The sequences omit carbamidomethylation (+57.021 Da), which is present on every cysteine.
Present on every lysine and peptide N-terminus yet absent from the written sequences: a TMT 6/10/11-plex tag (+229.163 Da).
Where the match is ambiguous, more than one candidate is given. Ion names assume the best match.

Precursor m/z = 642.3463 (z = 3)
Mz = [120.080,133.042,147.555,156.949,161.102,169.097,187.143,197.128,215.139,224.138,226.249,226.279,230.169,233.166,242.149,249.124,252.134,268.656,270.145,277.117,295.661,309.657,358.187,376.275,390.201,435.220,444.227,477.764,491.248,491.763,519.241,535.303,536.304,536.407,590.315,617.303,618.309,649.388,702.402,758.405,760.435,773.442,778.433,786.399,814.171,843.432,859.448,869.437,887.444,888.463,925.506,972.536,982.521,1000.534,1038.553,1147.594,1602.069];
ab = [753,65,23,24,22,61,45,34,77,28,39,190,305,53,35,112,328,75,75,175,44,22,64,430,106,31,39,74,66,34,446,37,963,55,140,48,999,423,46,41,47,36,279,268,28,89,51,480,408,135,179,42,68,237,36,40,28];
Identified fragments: y1+ +K 376.28; y2+ +C 536.30; y2++ 268.66; y3+ +I 649.39; y4+ +E 778.43; y5+ +F 925.51; b1+ +C 390.20; b2+ +E 519.24; b3+ +V 618.31; b5+ +PA 786.40; b6+ +T 887.44; b7+ +L 1000.53; b8+ +F 1147.59; b6-H2O+ 869.44; b7-H2O+ 982.52; a2+ 491.25; a3+ 590.32; a5+ 758.41; a6+ 859.45; a7+ 972.54; PA internal 169.10; TL-CO internal 187.14; VP internal 197.13; TL internal 215.14; FE-CO internal 249.12; PAT-H2O internal 252.13; PAT internal 270.15; FE internal 277.12; immonium F 120.08; immonium C(cam) 133.04; cleaved tag 230.17
ID: CEVPATLFEICK (99%)
Modifications: only the fixed ones
Theoretical neutral mass: 1924.0204 Da
Cleavages seen: 10 of 11
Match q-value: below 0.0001
Protein: Gem-associated protein 4 (GEMIN4, P57678)
Location: 784-795
Observed mass: 1924.017 Da
Residues the ladder does not order: P4-A5

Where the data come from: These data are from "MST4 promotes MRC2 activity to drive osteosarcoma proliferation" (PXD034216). Sampled organism(s): Homo sapiens. Recorded for this sample: strain: SaOS-2; material: osteosarcoma cells; tmt mix: MST4 overexpression and empty vector control, three replicates each. The proteins underwent trypsin digestion. Peptides were fragmented with HCD and the spectra were recorded on Orbitrap Fusion.